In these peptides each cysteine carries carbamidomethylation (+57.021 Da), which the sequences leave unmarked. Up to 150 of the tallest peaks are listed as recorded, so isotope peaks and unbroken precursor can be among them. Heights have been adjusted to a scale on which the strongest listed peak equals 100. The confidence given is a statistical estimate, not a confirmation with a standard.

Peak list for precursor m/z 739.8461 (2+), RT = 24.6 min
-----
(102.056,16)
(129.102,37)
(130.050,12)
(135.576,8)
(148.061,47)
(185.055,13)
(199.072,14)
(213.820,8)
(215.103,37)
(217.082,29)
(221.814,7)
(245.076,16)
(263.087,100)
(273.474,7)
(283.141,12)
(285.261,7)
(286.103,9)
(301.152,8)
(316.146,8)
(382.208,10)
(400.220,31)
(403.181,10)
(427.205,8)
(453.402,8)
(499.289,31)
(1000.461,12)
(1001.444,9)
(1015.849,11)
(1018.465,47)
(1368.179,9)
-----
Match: DGKVVSESSEVVDE [strong, 90%]
Modified residues: none | Elemental formula: C60H99N15O28 | Error: -0.5 ppm | Intensity explained: 76% | Backbone bonds with an ion: 6 of 13 | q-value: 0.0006 | Species: Salmo salar | Neutral mass: 1477.678 Da
Peaks accounted for:
102.056: E immonium
130.050: y1-H2O
148.061: y1
199.072: internal SE-H2O
215.103: internal VD
217.082: internal SE
245.076: y2-H2O
263.087: y2
283.141: b3-H2O
301.152: b3
382.208: b4-H2O
400.220: b4
403.181: internal VSES
499.289: b5
1000.461: b10-H2O
1001.444: b10-NH3
1018.465: b10

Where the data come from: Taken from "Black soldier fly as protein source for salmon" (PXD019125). Sample origin: Salmo salar. Sample details: material: skin mucus; time: 7 weeks of feeding. The proteins underwent trypsin digestion. The measurements used Q Exactive as the mass spectrometer and HCD for fragmentation.